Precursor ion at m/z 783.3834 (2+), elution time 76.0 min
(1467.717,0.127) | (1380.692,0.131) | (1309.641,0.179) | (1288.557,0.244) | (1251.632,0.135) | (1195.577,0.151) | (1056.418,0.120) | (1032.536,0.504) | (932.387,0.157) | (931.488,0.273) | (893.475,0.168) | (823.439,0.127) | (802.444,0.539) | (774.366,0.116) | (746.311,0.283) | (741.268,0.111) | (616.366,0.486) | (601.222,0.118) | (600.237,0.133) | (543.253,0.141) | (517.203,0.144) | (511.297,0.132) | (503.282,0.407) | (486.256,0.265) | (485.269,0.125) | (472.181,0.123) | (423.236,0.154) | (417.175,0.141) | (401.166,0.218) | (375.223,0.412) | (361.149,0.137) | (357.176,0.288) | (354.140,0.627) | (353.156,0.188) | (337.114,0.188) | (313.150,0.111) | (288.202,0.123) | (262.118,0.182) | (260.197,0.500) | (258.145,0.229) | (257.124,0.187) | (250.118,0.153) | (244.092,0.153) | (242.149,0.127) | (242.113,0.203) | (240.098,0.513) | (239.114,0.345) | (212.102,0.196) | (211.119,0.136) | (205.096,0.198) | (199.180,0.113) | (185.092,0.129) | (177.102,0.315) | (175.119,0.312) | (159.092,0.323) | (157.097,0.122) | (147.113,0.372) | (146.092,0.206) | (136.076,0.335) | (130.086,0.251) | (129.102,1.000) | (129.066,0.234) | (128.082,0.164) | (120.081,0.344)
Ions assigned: 129.102: y_1-H2O, 130.086: y_1-NH3, 136.076: Imm-Y, 147.113: y_1, 159.092: Imm-W, 239.114: b_2-H2O, 240.098: b_2-NH3, 242.149: LQ internal, 244.092: QD internal, 257.124: b_2, 260.197: y_2, 353.156: b_3-H2O, 354.140: b_3-NH3, 357.176: LQD internal, 375.223: y_3, 417.175: TEW internal, 485.269: y_4-H2O, 486.256: y_4-NH3, 503.282: y_4, 517.203: b_4-NH3, 543.253: WLQD internal, 616.366: y_5, 746.311: b_6-H2O, 802.444: y_6, 931.488: y_7, 932.387: b_7-H2O, 1032.536: y_8, 1288.557: b_10-H2O, 1309.641: y_10
Leading candidate: QQNYTEWLQDLK, 99%
Chemical formula: C70H104N18O23
Calculated mass: 1564.7522 Da
Measured neutral mass: 1564.752 Da
Residues whose order the peaks leave open: N3-Y4

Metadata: Source species: Homo sapiens. Recorded for this sample: clinical group: histologically normal; time: adult; material: B cells; extract: basic reversed-phase peptide fractionation; method: basic reversed-phase fractionation, LTQ Orbitrap Elite; fraction: 13. The technique used to fragment the peptides was HCD.